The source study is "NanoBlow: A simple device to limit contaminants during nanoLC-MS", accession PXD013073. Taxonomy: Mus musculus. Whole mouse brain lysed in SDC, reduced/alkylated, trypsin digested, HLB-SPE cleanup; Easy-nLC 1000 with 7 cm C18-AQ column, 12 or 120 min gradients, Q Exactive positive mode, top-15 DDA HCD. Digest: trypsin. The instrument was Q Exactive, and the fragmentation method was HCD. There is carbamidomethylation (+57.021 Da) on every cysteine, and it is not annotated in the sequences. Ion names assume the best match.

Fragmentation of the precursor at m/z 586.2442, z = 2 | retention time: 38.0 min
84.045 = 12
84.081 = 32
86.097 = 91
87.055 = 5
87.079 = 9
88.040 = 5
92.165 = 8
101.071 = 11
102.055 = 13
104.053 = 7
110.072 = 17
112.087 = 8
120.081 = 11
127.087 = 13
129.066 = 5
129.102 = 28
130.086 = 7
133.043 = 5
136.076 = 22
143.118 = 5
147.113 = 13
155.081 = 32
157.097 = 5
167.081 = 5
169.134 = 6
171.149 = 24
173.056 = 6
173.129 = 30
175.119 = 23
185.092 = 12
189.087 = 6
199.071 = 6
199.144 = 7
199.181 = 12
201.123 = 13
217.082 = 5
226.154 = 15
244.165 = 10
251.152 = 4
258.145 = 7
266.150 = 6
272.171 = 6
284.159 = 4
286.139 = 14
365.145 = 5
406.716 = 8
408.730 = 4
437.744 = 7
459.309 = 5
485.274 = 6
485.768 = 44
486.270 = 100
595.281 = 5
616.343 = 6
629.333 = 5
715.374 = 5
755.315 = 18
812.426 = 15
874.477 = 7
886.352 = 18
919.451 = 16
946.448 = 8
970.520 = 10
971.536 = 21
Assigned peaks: 175.119 = y1 +R; 595.281 = y4 +EQY; 755.315 = y5 +C; 886.352 = y6 +M; 173.056 = b2 +DG; 286.139 = b3 +L; 88.040 = a1; 258.145 = a3; 84.045 = immonium E-H2O; 86.097 = immonium L/I; 101.071 = immonium Q; 102.055 = immonium E; 104.053 = immonium M; 112.087 = immonium R-NH3; 133.043 = immonium C(cam); 136.076 = immonium Y
Best match: DGLMCEQYR
Confidence: confident
Alternative assignments: n/a
Molecular formula: C47H74N14O17S2; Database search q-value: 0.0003; Protein match: Exocyst complex component 3 (Exoc3, Q6KAR6); Stretches of unproven order: D1-G2, E6-Y8